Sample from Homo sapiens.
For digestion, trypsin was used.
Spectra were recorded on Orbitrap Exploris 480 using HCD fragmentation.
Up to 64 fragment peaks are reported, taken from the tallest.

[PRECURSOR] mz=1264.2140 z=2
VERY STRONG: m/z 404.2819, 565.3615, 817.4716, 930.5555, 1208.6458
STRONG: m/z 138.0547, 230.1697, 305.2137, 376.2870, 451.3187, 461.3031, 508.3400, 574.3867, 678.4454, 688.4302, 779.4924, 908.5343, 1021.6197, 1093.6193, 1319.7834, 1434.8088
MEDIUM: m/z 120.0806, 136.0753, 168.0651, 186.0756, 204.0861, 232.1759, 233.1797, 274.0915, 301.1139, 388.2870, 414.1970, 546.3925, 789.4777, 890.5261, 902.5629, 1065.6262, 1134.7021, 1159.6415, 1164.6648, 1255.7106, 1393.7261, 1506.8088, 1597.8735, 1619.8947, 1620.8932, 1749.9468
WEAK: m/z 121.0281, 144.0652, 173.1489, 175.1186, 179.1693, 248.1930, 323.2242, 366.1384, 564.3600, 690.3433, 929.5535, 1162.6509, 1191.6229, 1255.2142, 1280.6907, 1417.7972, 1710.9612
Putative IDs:
- (tmtpro)-VGLNELYN(deam)GQILETIGGK(tmtpro) - secure
Modified residues: a TMTpro tag on the N-terminus, deamidation on N8 and a TMTpro tag on K18
Molecular formula: C101[13C]14H189N23[15N]4O35
Calculated mass: 2526.4190 Da
Precursor error: -2.2 ppm
Bond coverage: 16 of 17
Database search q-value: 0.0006
Protein match: Periostin (POSTN, Q15063)
Position in protein: 438-455
Taxon: Homo sapiens
Stretches of unproven order: G9-Q10
Fragment ions: Imm-Y 136.0753, internal-N(deam)GQ 301.1139, whole tag 305.2137, a1 376.2870, b1 404.2819, internal-GLNE 414.1970, y1 451.3187, b2 461.3031, y2 508.3400, a3 546.3925, y3 565.3615, b3 574.3867, y4 678.4454, b4 688.4302, y5 779.4924, a5 789.4777, b5 817.4716, y6-H2O 890.5261, a6 902.5629, y6 908.5343, b6 930.5555, y7 1021.6197, a7 1065.6262, b7 1093.6193, y8 1134.7021, b8-NH3 1191.6229, b8 1208.6458, precursor-H2O 2+ 1255.2142, precursor-NH3 2+ 1255.7106, y10 1319.7834, b10 1393.7261, y11 1434.8088, b11 1506.8088, y12 1597.8735, b12 1619.8947, b12 iso1 1620.8932, y13 1710.9612